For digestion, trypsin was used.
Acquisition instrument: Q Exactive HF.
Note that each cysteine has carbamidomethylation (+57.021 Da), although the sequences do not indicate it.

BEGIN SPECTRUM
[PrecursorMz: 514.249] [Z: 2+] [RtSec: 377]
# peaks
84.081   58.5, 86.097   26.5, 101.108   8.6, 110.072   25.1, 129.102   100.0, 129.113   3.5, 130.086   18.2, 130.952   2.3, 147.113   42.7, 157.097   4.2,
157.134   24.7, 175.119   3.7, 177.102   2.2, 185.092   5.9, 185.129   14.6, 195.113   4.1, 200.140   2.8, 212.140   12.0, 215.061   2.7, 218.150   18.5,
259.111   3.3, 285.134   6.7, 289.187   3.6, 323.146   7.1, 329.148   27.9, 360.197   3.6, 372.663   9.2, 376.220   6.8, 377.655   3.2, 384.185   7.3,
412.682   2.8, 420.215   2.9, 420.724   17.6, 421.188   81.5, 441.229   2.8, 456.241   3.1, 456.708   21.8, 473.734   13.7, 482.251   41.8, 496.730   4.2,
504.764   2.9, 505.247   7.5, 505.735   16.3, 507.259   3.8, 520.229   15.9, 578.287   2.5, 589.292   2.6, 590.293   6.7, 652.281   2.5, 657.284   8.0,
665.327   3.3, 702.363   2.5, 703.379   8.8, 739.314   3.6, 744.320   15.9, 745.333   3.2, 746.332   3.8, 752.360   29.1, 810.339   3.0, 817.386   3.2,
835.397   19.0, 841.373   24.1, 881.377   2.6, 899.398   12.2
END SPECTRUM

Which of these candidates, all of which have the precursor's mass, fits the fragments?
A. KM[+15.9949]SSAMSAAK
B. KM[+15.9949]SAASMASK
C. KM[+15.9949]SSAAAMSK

Choose A, KM[+15.9949]SSAMSAAK. Totals of matched b and y ions: 13 for A, 6 for B and 7 for C.

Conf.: very high
Ion assignments:
ion	m/z
y1	147.113
y2	218.150
y3	289.187
y4	376.220
y5	507.259
y6	578.287
y7	665.327
y8	752.360
y9	899.398
b6	652.281
b7	739.314
b8	810.339
b9	881.377
y1-H2O	129.102
y1-NH3	130.086
y2-H2O	200.140
y9-CH4SO	835.397
b2-CH4SO	212.140
b2-NH3	259.111
b9-CH4SO	817.386
a1	101.108
precursor-CH4SO^2+	482.251
precursor-H2O^2+	505.247
precursor-NH3^2+	505.735
immonium K-NH3	84.081